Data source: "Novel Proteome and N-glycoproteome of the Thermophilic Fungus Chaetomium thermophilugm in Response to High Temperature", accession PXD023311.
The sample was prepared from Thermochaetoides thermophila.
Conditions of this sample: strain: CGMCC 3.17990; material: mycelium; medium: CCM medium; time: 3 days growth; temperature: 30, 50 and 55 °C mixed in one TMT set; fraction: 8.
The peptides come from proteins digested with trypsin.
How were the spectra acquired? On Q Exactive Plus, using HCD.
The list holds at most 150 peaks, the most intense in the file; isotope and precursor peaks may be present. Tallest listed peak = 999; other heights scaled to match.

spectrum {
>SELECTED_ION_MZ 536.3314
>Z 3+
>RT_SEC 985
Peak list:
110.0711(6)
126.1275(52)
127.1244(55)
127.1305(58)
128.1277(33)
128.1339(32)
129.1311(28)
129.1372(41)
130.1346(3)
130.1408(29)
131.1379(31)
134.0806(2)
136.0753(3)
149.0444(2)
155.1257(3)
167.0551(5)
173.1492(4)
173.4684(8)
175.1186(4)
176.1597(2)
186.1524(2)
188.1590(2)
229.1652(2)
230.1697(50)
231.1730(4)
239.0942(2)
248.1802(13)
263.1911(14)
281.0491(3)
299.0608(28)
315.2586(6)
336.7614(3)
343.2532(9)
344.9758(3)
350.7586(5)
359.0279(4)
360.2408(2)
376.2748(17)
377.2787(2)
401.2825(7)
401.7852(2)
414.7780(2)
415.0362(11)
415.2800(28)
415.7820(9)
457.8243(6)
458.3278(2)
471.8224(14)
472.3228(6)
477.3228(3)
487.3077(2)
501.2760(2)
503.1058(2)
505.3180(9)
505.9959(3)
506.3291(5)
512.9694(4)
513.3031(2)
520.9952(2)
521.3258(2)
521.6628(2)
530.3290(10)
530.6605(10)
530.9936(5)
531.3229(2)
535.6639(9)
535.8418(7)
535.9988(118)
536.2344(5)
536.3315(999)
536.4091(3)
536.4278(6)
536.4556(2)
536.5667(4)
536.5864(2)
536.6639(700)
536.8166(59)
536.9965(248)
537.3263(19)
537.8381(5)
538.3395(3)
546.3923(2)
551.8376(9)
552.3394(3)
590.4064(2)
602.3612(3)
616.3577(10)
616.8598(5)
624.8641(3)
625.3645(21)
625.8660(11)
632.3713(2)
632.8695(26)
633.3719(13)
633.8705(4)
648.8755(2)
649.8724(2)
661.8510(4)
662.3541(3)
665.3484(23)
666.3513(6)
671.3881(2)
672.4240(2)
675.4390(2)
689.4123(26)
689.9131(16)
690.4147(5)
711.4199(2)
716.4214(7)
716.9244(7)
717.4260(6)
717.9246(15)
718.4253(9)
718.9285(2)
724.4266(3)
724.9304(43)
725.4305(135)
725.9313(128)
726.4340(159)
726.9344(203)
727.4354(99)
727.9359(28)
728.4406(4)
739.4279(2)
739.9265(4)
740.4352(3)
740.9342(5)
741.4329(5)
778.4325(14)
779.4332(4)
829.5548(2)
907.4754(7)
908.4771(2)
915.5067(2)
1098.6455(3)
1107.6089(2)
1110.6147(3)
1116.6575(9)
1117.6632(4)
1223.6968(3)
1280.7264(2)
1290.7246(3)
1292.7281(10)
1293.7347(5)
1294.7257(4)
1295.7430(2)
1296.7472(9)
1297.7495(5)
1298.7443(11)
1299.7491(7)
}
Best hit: [TMT6plex]-IK[TMT6plex]ELC[Carbamidomethyl]EK[TMT6plex]
Certainty: almost certain, 99%
Other possibilities: nothing close
PTMs: a TMT 6/10/11-plex tag on the N-terminus, a TMT 6/10/11-plex tag on K2, carbamidomethylation on C5 and a TMT 6/10/11-plex tag on K7; Elemental formula: C63[13C]12H130N13[15N]3O19S; Precursor error: -0.5 ppm; Cleavages seen: 6 of 6; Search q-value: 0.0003; Protein's organism: Chaetomium thermophilum; Precursor neutral mass: 1605.972 Da; Residues the ladder does not order: none
Labelled peaks: 536.3315 prec+++, 127.1305 reporter ion, 127.1244 reporter ion, 126.1275 reporter ion, 230.1697 whole tag, 129.1372 reporter ion, 128.1277 reporter ion, 128.1339 reporter ion, 131.1379 reporter ion, 130.1408 reporter ion, 415.2800 b3++, 129.1311 reporter ion, 632.8695 y6++, 665.3484 y3, 376.2748 y1, 471.8224 b4++, 778.4325 y4, 633.3719 y6++ 13C, 616.3577 b6++, 530.6605 prec-H2O+++ 13C, 530.3290 prec-H2O+++, 505.3180 y2, 415.7820 b3++ 13C, 551.8376 b5++, 343.2532 b1, 907.4754 y5, 666.3513 y3 13C, 472.3228 b4++ 13C, 315.2586 a1, 350.7586 b2++, 616.8598 b6++ 13C, 530.9936 prec-H2O+++ 13C2, 779.4332 y4 13C, 231.1730 whole tag 13C, 633.8705 y6++ 13C2, 552.3394 b5++ 13C, 130.1346 reporter ion, 487.3077 y2-H2O, 908.4771 y5 13C, 829.5548 b3, 377.2787 y1 13C, 531.3229 prec-H2O+++ 13C3